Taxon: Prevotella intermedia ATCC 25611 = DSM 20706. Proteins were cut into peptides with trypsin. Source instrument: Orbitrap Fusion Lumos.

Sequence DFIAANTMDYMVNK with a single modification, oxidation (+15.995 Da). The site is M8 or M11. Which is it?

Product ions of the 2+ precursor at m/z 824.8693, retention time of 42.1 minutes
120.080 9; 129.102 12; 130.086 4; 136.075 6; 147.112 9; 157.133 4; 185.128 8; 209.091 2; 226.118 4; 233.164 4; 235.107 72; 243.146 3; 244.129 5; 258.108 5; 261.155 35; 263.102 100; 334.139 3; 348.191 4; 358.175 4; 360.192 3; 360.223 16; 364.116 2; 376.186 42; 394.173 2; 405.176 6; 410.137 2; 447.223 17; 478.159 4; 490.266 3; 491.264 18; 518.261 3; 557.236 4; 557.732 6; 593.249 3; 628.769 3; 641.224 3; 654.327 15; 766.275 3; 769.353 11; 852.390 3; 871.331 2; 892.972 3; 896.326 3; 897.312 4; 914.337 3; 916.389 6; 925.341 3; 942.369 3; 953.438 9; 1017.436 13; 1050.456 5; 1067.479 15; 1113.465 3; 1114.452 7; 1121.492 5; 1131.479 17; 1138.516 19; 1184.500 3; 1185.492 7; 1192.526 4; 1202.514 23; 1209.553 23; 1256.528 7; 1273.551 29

Evidence: y4 at 491.264, y5 at 654.327 and y6 at 769.353. Fits M8. Does not fit M11. The location is M8: DFIAANTM(+15.99)DYMVNK.

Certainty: secure, 99%
Matched peaks: y1 +K (147.112), y2 +N (261.155), y3 +V (360.223), y4 +M (491.264), y5 +Y (654.327), y6 +D (769.353), y7 +M(+15.99) (916.389), y8 +T (1017.436), y9 +N (1131.479), y10 +A (1202.514), y11 +A (1273.551), b2 +DF (263.102), b3 +I (376.186), b4 +A (447.223), b5 +A (518.261), y1-H2O (129.102), y1-NH3 (130.086), y2-H2O (243.146), y2-NH3 (244.129), y7-CH4SO (852.390), y8-CH4SO (953.438), y9-CH4SO (1067.479), y9-H2O (1113.465), y9-NH3 (1114.452), y9-H2O 2+ (557.236), y9-NH3 2+ (557.732), y10-CH4SO (1138.516), y10-H2O (1184.500), y10-NH3 (1185.492), y10-NH3 2+ (593.249), y11-CH4SO (1209.553), y11-NH3 (1256.528), y11-NH3 2+ (628.769), b3-H2O (358.175), a2 (235.107), a3 (348.191), a5 (490.266), int. IA-CO (157.133), int. IA (185.128), int. TM(+15.99)D (364.116), int. DYM (410.137), int. NTM(+15.99)D (478.159), immonium F (120.080), immonium Y (136.075)